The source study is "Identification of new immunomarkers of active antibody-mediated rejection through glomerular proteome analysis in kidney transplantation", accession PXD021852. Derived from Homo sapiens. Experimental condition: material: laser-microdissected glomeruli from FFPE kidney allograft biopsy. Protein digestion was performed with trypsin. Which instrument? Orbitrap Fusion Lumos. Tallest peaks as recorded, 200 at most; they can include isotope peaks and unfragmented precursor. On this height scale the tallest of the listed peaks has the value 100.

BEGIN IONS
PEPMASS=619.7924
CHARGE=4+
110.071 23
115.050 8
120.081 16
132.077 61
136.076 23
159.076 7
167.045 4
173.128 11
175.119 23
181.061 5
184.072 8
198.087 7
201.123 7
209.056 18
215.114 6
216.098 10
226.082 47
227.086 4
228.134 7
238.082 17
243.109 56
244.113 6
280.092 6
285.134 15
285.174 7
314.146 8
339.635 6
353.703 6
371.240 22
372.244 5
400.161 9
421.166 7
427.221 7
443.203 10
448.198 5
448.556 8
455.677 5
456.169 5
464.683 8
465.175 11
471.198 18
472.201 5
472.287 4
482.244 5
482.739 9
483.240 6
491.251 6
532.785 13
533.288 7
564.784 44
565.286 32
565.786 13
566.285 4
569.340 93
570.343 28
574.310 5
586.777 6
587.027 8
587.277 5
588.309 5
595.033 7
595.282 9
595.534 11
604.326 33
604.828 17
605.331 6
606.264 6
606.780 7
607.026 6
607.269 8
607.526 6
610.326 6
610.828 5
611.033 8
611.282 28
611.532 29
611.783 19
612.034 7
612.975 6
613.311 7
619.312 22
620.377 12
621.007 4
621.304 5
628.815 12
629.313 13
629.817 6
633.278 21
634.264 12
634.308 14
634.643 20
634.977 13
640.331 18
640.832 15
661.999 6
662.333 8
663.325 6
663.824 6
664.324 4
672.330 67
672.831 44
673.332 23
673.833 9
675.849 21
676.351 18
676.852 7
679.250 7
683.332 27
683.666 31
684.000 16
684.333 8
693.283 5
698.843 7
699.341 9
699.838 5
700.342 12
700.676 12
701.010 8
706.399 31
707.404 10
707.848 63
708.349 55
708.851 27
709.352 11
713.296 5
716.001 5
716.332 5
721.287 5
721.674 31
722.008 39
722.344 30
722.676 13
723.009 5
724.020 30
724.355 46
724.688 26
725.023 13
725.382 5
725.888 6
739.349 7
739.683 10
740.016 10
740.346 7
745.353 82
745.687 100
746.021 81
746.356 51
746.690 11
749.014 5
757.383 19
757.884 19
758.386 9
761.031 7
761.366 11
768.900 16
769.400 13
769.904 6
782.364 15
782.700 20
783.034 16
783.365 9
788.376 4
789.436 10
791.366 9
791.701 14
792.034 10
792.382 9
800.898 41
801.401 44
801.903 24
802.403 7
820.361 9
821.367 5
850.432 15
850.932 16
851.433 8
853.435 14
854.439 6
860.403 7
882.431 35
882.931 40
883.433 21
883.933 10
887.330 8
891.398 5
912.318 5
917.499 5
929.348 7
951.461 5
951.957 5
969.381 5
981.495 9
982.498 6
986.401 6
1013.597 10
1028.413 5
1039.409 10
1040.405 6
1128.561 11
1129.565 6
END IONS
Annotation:
| m/z | ion |
|---|---|
| 175.119 | y1 |
| 371.240 | y3 |
| 472.287 | y4 |
| 569.340 | y5 |
| 285.174 | y5^2 |
| 706.399 | y6 |
| 353.703 | y6^2 |
| 853.435 | y7 |
| 427.221 | y7^2 |
| 981.495 | y8 |
| 491.251 | y8^2 |
| 1128.561 | y9 |
| 564.784 | y9^2 |
| 628.815 | y10^2 |
| 672.330 | y11^2 |
| 448.556 | y11^3 |
| 707.848 | y12^2 |
| 757.383 | y13^2 |
| 800.898 | y14^2 |
| 882.431 | y15^2 |
| 634.308 | y16^3 |
| 683.332 | y17^3 |
| 721.674 | y18^3 |
| 745.353 | y19^3 |
| 243.109 | b2 |
| 314.146 | b3 |
| 713.296 | b6 |
| 228.134 | y4-NH3^2 |
| 789.436 | y7-CH4SO |
| 917.499 | y8-CH4SO |
| 482.244 | y8-H2O^2 |
| 482.739 | y8-NH3^2 |
| 532.785 | y9-CH4SO^2 |
| 640.331 | y11-CH4SO^2 |
| 663.325 | y11-H2O^2 |
| 675.849 | y12-CH4SO^2 |
| 698.843 | y12-H2O^2 |
| 699.341 | y12-NH3^2 |
| 725.382 | y13-CH4SO^2 |
| 768.900 | y14-CH4SO^2 |
| 792.382 | y14-NH3^2 |
| 850.432 | y15-CH4SO^2 |
| 226.082 | b2-NH3 |
| 215.114 | a2 |
| 159.076 | int. AS |
| 198.087 | int. SQ-H2O |
| 216.098 | int. SQ |
| 285.134 | int. FH |
| 400.161 | int. DFH |
| 448.198 | int. FHY |
| 471.198 | int. ADFH |
| 110.071 | immonium H |
| 120.081 | immonium F |
| 136.076 | immonium Y |
| 227.086 | b2-NH3 isotope |
| 244.113 | b2 isotope |
| 372.244 | y3 isotope |
| 472.201 | int. ADFH isotope |
| 483.240 | y8-NH3^2 isotope |
| 533.288 | y9-CH4SO^2 isotope |
| 565.286 | y9^2 isotope |
| 565.786 | y9^2 2nd isotope |
| 566.285 | y9^2 3rd isotope |
| 570.343 | y5 isotope |
| 629.313 | y10^2 isotope |
| 629.817 | y10^2 2nd isotope |
| 634.643 | y16^3 isotope |
| 634.977 | y16^3 2nd isotope |
| 640.832 | y11-CH4SO^2 isotope |
| 663.824 | y11-H2O^2 isotope |
| 664.324 | y11-H2O^2 2nd isotope |
| 672.831 | y11^2 isotope |
| 673.332 | y11^2 2nd isotope |
| 673.833 | y11^2 3rd isotope |
| 676.351 | y12-CH4SO^2 isotope |
| 676.852 | y12-CH4SO^2 2nd isotope |
| 683.666 | y17^3 isotope |
| 684.000 | y17^3 2nd isotope |
| 684.333 | y17^3 3rd isotope |
| 699.838 | y12-NH3^2 isotope |
| 707.404 | y6 isotope |
| 708.349 | y12^2 isotope |
| 708.851 | y12^2 2nd isotope |
| 709.352 | y12^2 3rd isotope |
| 722.008 | y18^3 isotope |
| 722.344 | y18^3 2nd isotope |
| 722.676 | y18^3 3rd isotope |
| 725.888 | y13-CH4SO^2 isotope |
| 745.687 | y19^3 isotope |
| 746.021 | y19^3 2nd isotope |
| 746.356 | y19^3 3rd isotope |
| 757.884 | y13^2 isotope |
| 758.386 | y13^2 2nd isotope |
| 769.400 | y14-CH4SO^2 isotope |
| 769.904 | y14-CH4SO^2 2nd isotope |
| 801.401 | y14^2 isotope |
| 801.903 | y14^2 2nd isotope |
| 802.403 | y14^2 3rd isotope |
| 850.932 | y15-CH4SO^2 isotope |
| 851.433 | y15-CH4SO^2 2nd isotope |
| 854.439 | y7 isotope |
| 882.931 | y15^2 isotope |
| 883.433 | y15^2 2nd isotope |
| 883.933 | y15^2 3rd isotope |
| 982.498 | y8 isotope |
| 1129.565 | y9 isotope |
Call: NQADFHYSVASQFQM(+15.99)HPTPVR - very high
Mass error: +0.6 ppm
Intensity explained: 68%
Bonds covered: 18 of 20
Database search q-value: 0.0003
Source protein: Desmoglein-4 (DSG4, Q86SJ6)
Position in protein: 353-373
Stretches of unproven order: N1-Q2, P19-V20